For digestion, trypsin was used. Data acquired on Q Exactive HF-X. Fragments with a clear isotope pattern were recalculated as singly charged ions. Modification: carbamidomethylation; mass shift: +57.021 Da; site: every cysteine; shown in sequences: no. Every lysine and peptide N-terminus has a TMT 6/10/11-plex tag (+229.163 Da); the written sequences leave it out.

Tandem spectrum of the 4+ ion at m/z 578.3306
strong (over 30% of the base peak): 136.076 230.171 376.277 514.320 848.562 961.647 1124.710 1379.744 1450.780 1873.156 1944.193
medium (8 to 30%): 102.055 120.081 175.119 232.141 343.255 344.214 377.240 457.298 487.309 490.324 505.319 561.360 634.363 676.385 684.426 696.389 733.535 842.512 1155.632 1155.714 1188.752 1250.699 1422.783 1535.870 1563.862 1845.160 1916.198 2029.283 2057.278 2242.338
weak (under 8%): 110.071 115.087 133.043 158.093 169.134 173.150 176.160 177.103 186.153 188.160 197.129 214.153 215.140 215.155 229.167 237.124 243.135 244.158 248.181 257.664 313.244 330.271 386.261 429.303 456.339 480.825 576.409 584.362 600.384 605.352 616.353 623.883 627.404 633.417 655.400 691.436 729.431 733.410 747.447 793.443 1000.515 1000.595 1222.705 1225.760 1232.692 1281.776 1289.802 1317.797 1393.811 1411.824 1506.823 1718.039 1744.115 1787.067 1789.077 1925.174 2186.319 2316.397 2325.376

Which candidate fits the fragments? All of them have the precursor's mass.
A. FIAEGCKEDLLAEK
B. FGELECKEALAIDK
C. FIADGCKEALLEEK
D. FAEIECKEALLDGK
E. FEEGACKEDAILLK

The answer is C.

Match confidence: 99%
Peak assignments:
376.277	y1
505.319	y2
634.363	y3
747.447	y4
377.240	b1
490.324	b2
561.360	b3
676.385	b4
733.410	b5
1250.699	b7
1379.744	b8
1450.780	b9
1563.862	b10
487.309	y2-H2O
244.158	y2-H2O++
616.353	y3-H2O
729.431	y4-H2O
1232.692	b7-H2O
1222.705	a7
1422.783	a9
1535.870	a10
102.055	imm E
120.081	imm F
133.043	imm C(cam)
230.171	intact tag